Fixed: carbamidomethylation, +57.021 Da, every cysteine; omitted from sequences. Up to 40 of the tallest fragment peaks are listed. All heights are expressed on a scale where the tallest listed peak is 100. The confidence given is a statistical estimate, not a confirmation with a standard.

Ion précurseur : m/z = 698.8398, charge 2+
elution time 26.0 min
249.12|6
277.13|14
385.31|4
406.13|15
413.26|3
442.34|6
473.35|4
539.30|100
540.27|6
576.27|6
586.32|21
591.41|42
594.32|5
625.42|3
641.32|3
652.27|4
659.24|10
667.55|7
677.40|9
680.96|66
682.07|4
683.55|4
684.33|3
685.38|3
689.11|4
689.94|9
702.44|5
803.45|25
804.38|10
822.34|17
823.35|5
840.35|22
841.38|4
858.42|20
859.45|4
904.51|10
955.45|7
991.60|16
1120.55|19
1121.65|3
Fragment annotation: 249.12 = a2, 277.13 = b2, 385.31 = y3, 406.13 = b3, 442.34 = y4, 539.30 = y5, 540.27 = y5 M+1, 576.27 = b5-H2O, 594.32 = b5, 625.42 = y11^2, 677.40 = b6-H2O, 689.94 = parent-H2O^2, 702.44 = y6, 803.45 = y7, 804.38 = y7 M+1, 840.35 = b7-H2O, 858.42 = b7, 859.45 = b7 M+1, 904.51 = y8, 955.45 = b8, 991.60 = y9, 1120.55 = y10, 1121.65 = y10 M+1
Leading candidate: FEESTTYPGPIR (99%)
Molecular formula: C63H93N15O21
Monoisotopic mass: 1395.6670 Da
Precursor mass error: -1.4 ppm
Share of listed intensity explained: 62%
Cleavages seen: 9 of 11
Protein match: Ubiquitin-like domain-containing protein (Tb03.48O8.680, Q582T9)
Observed mass: 1395.665 Da

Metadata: The sample was prepared from Trypanosoma brucei brucei TREU927. The sample: strain: TREU927; material: affinity-purified mitoribosomal small subunit assembly intermediate. Digestion was done with trypsin. Mass spectrometer: LTQ Orbitrap Elite. Fragment masses are of low resolution, good to about 0.5 m/z.